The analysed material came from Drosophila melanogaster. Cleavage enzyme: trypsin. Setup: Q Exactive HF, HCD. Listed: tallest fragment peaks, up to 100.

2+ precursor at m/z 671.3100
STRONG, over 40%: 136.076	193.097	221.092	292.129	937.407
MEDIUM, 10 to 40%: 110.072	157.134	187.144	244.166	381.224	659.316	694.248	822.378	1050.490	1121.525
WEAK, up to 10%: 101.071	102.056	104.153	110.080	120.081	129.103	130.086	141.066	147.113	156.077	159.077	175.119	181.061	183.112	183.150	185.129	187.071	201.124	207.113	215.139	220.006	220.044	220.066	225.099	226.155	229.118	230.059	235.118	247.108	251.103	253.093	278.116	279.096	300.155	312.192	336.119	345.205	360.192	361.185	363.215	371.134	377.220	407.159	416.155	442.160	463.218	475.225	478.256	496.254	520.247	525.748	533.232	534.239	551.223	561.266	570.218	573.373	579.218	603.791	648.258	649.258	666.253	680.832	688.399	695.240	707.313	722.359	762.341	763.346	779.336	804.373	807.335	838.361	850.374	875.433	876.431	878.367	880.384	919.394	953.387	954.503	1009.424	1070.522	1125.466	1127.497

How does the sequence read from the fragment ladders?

Converting the precursor at m/z 671.3100 (2+) to neutral mass gives 1340.605 Da.

The y ladder begins at 19.018 (water plus a proton) and is read from the C-terminus:
y1 147.113: +128.095 = K
y2 244.166: +97.053 = P
y3 381.224: +137.058 = H
y4 496.254: +115.030 = D
y5 659.316: +163.062 = Y
y6 822.378: +163.062 = Y
y7 937.407: +115.029 = D
y8 1050.490: +113.083 = L/I
y9 1121.525: +71.035 = A
End of the y ladder to MH+: 220.09 = maybe G + Y; order not shown

b ions in order from the N-terminus, measured from a proton (1.007):
b2 221.092: +220.085 = maybe G + Y; order not shown
b3 292.129: +71.037 = A

That gives <220.085>ALDYYDHPK; these steps do not settle the rest. Each L may be isoleucine.

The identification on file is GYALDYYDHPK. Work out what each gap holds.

220.085: GY, 220.085 by calculation
The peptide's calculated mass is 1340.604 Da.

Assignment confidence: 99%
Ion assignments: 147.113 y1; 244.166 y2; 381.224 y3; 496.254 y4; 659.316 y5; 822.378 y6; 937.407 y7; 1050.490 y8; 525.748 y8(2+); 1121.525 y9; 561.266 y9(2+); 221.092 b2; 292.129 b3; 129.103 y1-H2O; 130.086 y1-NH3; 226.155 y2-H2O; 363.215 y3-H2O; 804.373 y6-H2O; 919.394 y7-H2O; 193.097 a2; 157.134 int. AL-CO; 185.129 int. AL; 201.124 int. LD-CO; 225.099 int. DH-CO; 229.118 int. LD; 235.118 int. HP; 251.103 int. DY-CO; 253.093 int. DH; 279.096 int. DY; 300.155 int. ALD; 416.155 int. YDH; 442.160 int. DYY; 463.218 int. YALD; 579.218 int. YYDH; 110.072 immonium H; 136.076 immonium Y